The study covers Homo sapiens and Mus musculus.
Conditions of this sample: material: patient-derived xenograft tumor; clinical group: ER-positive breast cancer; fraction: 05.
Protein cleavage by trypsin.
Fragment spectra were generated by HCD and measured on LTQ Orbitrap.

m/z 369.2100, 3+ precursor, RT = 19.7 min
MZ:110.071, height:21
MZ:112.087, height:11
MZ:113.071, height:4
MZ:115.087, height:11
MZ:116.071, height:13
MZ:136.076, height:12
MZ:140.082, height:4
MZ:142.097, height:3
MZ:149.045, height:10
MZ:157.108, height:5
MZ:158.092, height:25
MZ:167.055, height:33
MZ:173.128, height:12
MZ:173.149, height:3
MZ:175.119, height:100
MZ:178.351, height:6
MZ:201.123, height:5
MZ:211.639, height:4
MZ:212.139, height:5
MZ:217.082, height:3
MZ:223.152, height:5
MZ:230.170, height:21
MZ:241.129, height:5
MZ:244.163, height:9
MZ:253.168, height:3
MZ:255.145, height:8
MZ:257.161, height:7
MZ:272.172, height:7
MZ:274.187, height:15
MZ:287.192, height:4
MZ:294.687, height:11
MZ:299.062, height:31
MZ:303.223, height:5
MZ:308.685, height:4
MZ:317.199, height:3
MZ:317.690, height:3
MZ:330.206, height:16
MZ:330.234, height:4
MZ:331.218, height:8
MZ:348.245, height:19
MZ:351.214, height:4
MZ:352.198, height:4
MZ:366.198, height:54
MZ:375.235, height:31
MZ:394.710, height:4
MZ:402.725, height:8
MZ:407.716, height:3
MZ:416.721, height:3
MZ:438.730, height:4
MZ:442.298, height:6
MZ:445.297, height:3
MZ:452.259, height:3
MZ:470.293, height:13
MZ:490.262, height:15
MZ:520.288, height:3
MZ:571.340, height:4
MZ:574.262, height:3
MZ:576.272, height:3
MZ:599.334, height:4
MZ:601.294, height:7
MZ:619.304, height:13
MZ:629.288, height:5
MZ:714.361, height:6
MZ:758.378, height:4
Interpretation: [+229.1629]-TREDTVR (almost certain)
Modified residues: a TMT 6/10/11-plex tag on the N-terminus | Elemental formula: C42[13C]4H81N14[15N]O16 | Share of listed intensity explained: 56% | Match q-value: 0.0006 | Measured neutral mass: 1104.608 Da | Order taken from the database: none
Fragment matches:
175.12 y1
274.19 y2
375.24 y3
490.26 y4
619.30 y5
331.22 b1
244.16 b2++
308.69 b3++
366.20 b4++
416.72 b5++
157.11 y1-H2O
158.09 y1-NH3
257.16 y2-NH3
601.29 y5-H2O
758.38 y6-NH3
470.29 b2-NH3
599.33 b3-NH3
714.36 b4-NH3
407.72 b5-H2O++
303.22 a1
173.13 int TV-CO
201.12 int TV
217.08 int DT
112.09 R-NH3 immonium
230.17 tag ion